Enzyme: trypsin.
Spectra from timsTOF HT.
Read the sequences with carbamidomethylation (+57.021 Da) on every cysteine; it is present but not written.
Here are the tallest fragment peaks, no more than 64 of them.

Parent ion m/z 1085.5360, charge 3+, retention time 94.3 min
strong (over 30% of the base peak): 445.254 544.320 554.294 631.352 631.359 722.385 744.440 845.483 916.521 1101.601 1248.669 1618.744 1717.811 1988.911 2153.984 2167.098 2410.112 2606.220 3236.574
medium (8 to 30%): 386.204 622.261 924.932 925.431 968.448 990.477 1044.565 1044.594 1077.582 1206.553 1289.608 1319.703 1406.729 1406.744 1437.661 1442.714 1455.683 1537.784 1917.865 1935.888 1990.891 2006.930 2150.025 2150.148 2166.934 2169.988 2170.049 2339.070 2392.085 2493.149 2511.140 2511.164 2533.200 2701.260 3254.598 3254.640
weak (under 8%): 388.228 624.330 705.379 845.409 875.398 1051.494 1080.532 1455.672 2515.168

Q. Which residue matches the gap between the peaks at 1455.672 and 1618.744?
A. The step is 163.072; tyrosine (Y) has residue mass 163.063 and matches it.

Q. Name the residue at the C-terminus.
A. R, that is, arginine.

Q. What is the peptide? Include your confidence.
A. VAAGSPAPAPGDFTSEYVMSAFGQATISVGNVR
Chance of being right: 99%

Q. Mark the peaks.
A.
b5 386.204
y3 388.228
y4 445.254
y5 544.320
b7 554.294
y6 631.352
b9 722.385
y7 744.440
y8 845.483
y9 916.521
y10 1044.594
y11 1101.601
y12 1248.669
y13 1319.703
y14 1406.744
b16-H2O 1437.661
b16 1455.672
y15 1537.784
b17 1618.744
b18 1717.811
b20-H2O 1917.865
b20 1935.888
b21-H2O 1988.911
b21 2006.930
b22 2153.984
b24 2339.070
b25-H2O 2392.085
b25 2410.112
b26-H2O 2493.149
b26 2511.140
y24-H2O 2515.168
y24 2533.200
b27-H2O 2606.220
y26 2701.260
precursor 3254.598

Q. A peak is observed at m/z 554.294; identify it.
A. That peak, m/z 554.294, is b7: the first 7 residues (VAAGSPA), charge 1+.

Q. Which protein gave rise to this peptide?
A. Baseplate protein J-like barrel domain-containing protein (A0A6M4B7M4, Pseudomonas phage), residues 381 to 413.

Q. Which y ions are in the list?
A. y3, y4, y5, y6, y7, y8, y9, y10, y11, y12, y13, y14, y15, y24 and y26.